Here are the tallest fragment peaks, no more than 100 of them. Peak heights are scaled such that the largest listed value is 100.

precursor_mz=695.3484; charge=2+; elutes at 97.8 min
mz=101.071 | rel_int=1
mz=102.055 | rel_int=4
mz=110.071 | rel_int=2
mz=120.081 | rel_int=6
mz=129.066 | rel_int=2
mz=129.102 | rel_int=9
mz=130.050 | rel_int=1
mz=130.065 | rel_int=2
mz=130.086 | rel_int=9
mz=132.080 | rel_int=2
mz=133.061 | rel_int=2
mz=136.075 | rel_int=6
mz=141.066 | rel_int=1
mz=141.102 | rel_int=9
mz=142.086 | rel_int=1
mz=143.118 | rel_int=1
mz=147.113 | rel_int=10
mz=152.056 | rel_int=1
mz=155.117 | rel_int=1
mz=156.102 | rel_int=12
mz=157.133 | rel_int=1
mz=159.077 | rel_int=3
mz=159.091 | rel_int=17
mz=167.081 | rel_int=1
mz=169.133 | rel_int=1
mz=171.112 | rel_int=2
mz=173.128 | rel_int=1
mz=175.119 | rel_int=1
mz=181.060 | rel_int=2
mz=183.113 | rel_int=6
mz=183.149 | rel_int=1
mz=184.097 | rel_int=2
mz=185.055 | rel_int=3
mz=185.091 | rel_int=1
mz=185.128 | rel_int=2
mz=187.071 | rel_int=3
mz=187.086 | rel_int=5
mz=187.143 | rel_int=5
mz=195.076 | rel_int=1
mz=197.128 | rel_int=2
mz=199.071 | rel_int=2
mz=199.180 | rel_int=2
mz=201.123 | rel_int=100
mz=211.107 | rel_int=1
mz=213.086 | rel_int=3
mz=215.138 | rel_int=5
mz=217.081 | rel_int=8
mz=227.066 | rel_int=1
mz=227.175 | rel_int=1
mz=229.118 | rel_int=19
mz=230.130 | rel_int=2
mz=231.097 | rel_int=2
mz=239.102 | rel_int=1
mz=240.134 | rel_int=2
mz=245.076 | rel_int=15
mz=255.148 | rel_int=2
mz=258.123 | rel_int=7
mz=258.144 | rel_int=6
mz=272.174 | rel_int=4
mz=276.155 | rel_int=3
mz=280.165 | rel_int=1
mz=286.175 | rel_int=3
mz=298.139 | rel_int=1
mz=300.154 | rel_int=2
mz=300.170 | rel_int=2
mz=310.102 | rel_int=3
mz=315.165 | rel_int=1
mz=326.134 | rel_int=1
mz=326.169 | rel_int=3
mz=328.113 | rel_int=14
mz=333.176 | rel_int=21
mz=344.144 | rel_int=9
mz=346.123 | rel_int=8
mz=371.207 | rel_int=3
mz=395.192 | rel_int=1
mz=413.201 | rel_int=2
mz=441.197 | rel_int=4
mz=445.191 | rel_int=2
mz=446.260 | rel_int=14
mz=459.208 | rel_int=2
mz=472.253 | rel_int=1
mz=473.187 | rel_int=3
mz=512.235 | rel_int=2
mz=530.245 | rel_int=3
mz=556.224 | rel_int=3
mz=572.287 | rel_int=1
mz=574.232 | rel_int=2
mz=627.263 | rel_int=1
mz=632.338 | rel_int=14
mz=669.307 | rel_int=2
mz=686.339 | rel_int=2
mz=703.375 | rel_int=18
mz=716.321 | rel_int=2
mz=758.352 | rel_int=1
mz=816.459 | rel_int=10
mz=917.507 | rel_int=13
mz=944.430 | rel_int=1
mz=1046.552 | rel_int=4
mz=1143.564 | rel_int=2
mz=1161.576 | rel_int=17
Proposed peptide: DIDETLAWIGEK, 99%
Mass error: -0.1 ppm | Cleavages seen: 10 of 11 | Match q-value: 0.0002 | Taxon: Brugia malayi | Order taken from the database: D1-I2
Marked peaks:
a2: 201.123
y3: 333.176
b2: 229.118
y6: 703.375
y10: 1161.576
immonium W: 159.091
internal DE: 245.076
y4: 446.260
y5: 632.338
internal DET-H2O: 328.113
y8: 917.507
y7: 816.459
y1: 147.113
y1-NH3: 130.086
y1-H2O: 129.102
b3: 344.144
internal DET: 346.123
internal DE-CO: 217.081
internal AW: 258.123
y2-H2O: 258.144
internal TL-CO: 187.143
internal TL: 215.138
internal WI-CO: 272.174
y9: 1046.552
immonium E: 102.055
internal ET-H2O: 213.086
y2: 276.155
internal LAW: 371.207
internal GE: 187.071
internal TLA: 286.175
b4: 473.187
b5-H2O: 556.224
internal GE-CO: 159.077
b5: 574.232
internal IGE: 300.154
internal TL-H2O: 197.128
b6-H2O: 669.307
y10-H2O: 1143.564
internal AW-CO: 230.130
internal IG: 171.112
internal LA: 185.128
internal WI: 300.170
a4: 445.191
internal IDET: 459.208
parent-H2O^2: 686.339
internal ET: 231.097
internal LA-CO: 157.133
b3-H2O: 326.134
b7: 758.352
y3-H2O: 315.165
internal IG-CO: 143.118
internal TLAW: 472.253
b2-H2O: 211.107
internal DE-H2O: 227.066
y10-H2O^2: 572.287
b8: 944.430

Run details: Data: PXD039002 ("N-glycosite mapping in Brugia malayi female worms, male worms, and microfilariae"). In terms of species, the sample is from Brugia malayi. Sample conditions: material: microfilariae; time: microfilariae; treatment: PNGase F deglycosylation in 18O water; extract: total tryptic peptides (no enrichment). The digestion used trypsin. Fragmentation was carried out by HCD, with Q Exactive as the instrument.